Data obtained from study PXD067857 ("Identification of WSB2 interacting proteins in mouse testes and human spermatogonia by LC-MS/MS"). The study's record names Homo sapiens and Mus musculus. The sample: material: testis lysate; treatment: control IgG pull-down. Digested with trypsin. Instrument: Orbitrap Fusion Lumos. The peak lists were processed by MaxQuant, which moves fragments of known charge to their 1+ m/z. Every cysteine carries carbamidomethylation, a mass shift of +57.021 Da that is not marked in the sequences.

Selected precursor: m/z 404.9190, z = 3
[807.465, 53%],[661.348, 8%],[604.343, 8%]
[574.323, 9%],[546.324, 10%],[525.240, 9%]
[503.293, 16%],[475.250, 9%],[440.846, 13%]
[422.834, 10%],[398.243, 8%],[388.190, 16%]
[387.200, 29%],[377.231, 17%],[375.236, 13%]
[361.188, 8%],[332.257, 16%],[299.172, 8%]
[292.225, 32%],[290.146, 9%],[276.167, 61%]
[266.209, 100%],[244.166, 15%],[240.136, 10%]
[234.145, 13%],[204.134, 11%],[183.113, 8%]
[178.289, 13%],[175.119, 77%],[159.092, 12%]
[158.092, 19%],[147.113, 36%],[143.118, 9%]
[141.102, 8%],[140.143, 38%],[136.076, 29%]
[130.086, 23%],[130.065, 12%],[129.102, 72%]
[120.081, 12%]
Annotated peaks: y1+ +R at 175.12, y2+ +T at 276.17, y3+ +V at 375.24, y4+ +Q at 503.29, y5+ +T at 604.34, b2++ +KK at 129.10, y1-NH3+ at 158.09, int PAA at 240.14
Peptide matches: {"KKLPAATQVTR": "99%"}
Modifications: none
Calculated monoisotopic mass: 1211.7350 Da
Mass error: +0.1 ppm
Matched intensity: 31%
Cleavages seen: 6 of 10
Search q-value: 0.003
Protein match: Coiled-coil domain-containing protein 160 (Ccdc160, Q3UYG1)
Neutral mass: 1211.735 Da